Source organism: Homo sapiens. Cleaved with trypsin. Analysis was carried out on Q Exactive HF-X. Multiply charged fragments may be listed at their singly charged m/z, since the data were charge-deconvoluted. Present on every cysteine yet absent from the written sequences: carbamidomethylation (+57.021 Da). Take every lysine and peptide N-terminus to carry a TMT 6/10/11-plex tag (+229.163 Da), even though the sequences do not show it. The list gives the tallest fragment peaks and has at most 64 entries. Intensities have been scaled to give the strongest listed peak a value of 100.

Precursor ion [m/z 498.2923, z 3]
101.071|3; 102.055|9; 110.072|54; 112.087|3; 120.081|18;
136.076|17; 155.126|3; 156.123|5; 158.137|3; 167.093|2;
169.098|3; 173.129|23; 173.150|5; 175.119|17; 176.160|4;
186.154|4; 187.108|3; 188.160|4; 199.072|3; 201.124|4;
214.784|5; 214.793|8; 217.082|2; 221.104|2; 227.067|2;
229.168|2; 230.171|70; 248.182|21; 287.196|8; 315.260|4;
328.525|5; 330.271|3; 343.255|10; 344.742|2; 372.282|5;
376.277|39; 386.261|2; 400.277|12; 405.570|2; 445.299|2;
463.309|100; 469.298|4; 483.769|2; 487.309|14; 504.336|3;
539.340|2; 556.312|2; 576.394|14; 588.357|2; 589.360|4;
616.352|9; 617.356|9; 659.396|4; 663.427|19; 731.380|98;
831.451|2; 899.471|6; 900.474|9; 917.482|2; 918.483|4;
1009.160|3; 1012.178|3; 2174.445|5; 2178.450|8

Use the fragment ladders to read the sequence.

For the precursor at m/z 498.2923 in charge state 3+, the neutral mass is 1491.855 Da.

Start at 19.018 (water plus a proton) and follow the y series from the C-terminus:
y1 376.277: +357.259 = K(+229.16)
y2 463.309: +87.032 = S
y3 576.394: +113.085 = L/I
y4 663.427: +87.033 = S
Interval from the last y ion to the full peptide (MH+): 829.44 = unidentified residues

b ladder from the N-terminus, baseline proton = 1.007:
b1 287.196: +286.189 = G with the terminal +229.16
b2 400.277: +113.081 = L/I
b3 487.309: +87.032 = S
b4 616.352: +129.043 = E
b5 731.380: +115.028 = D
b7 917.482: +186.102 = perhaps S + V (order unknown)
Taking water and the last b ion from MH+ leaves 557.37 = unidentified residues

Given the precursor mass, the b ion at 731.380 and the y ion at 663.427 break bonds that are 99.06 apart: V

GLSEDVSISK, calculated mass 1491.855 Da, is the peptide that was matched. The ladders do not distinguish L from I.

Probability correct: 99%
Labelled peaks:
102.055  Imm-E
169.098  int. VS-H2O
173.129  int. LS-CO
187.108  int. VS
199.072  int. SE-H2O
201.124  int. LS
217.082  int. SE
230.171  cleaved tag
287.196  b(1)
372.282  a(2)
376.277  y(1)
400.277  b(2)
445.299  y(2)-H2O
463.309  y(2)
469.298  b(3)-H2O
487.309  b(3)
576.394  y(3)
588.357  a(4)
616.352  b(4)
663.427  y(4)
731.380  b(5)
899.471  b(7)-H2O
917.482  b(7)